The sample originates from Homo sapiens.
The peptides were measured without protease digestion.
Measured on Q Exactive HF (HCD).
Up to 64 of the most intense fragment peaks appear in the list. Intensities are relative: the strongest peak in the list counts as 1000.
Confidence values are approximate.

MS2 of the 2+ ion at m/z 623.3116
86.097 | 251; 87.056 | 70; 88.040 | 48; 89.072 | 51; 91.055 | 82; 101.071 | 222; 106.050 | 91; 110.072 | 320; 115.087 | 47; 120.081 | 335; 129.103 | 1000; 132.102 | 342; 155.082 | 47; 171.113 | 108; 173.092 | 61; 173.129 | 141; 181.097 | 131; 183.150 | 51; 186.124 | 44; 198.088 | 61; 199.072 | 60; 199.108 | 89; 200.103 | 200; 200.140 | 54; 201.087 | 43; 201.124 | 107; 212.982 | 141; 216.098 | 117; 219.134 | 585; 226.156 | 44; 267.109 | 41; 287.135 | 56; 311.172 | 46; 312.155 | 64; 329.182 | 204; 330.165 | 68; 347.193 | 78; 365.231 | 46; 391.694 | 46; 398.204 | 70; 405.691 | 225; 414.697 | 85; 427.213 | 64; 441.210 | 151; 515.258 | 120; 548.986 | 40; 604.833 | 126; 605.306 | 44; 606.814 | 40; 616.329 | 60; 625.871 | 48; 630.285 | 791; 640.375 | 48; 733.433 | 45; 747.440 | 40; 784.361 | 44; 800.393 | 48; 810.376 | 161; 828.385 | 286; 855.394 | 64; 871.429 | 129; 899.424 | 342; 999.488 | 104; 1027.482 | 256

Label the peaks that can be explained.
  132.102 y1
  219.134 y2
  347.193 y3
  616.329 y6
  515.258 b4
  630.285 b5
  828.385 b7
  414.697 b7^2
  899.424 b8
  1027.482 b9
  201.124 y2-H2O
  329.182 y3-H2O
  330.165 y3-NH3
  810.376 b7-H2O
  405.691 b7-H2O^2
  441.210 b8-H2O^2
  800.393 a7
  871.429 a8
  999.488 a9
  155.082 TA-H2O internal
  171.113 PT-CO internal
  173.092 TA internal
  181.097 PT-H2O internal
  198.088 QS-H2O internal
  199.108 PT internal
  200.103 AQ internal
  216.098 QS internal
  287.135 AQS internal
  398.204 PTAQ internal
  86.097 imm(L/I)
  88.040 imm(D)
  101.071 imm(Q)

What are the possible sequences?
RETQDPTAQSL
Confidence: 0.99

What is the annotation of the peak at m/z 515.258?
m/z 515.258 is identified as b4, representing the first 4 residues (RETQ), charge 1+.